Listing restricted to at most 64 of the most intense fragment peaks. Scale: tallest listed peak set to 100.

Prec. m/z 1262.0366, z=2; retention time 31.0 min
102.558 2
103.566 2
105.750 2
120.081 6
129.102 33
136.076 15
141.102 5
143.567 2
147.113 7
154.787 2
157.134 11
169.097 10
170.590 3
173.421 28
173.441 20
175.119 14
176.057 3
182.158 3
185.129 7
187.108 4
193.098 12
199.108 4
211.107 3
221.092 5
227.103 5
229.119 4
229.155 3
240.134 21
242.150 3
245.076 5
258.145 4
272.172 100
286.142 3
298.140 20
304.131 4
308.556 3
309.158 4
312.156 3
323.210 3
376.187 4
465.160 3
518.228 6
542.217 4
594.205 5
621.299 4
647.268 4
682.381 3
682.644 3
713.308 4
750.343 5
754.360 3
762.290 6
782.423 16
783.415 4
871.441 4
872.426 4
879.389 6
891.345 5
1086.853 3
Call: GYEDEPAEPEIEEGVEEDVEMK
Probability: 90%
PTMs: none | Monoisotopic mass: 2522.0530 Da | Precursor error: +2.2 ppm | Matched intensity: 22% | Cleavages seen: 10 of 21 | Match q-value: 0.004 | Precursor neutral mass: 2522.059 Da | Peptide ends: one end was not made by the enzyme | Order not shown by the fragments: G1-Y2, E3-D4, P6-A7, P9-I11, E12-V15, D18-M21
Peaks accounted for: 129.102 (y1-H2O); 136.076 (imm Y); 193.098 (a2); 147.113 (y1); 762.290 (b7); 879.389 (y7); 594.205 (b5); 891.345 (b8); 221.092 (b2); 750.343 (y6); 647.268 (y11^2+); 621.299 (y5); 465.160 (b4)

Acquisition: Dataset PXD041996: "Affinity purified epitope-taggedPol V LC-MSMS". This one is from Arabidopsis thaliana. RNA polymerase V was affinity purified from an Arabidopsis thaliana T87 cell line stably expressing FLAG-tagged NRPE1 and analysed by LC-MS/MS to confirm its subunit composition, supporting a cryo-EM structure of the Pol V elongation complex bound to KTF1. A single run was acquired. Experimental condition: strain: T87 cell line; material: cultured cells; genotype: stably expressing 3xFLAG-10xHis-NRPE1 and GFP; extract: anti-FLAG affinity purified Pol V complex; medium: JPL3 medium. The digesting enzyme was trypsin. The spectra come from Q Exactive, and fragmentation was by HCD.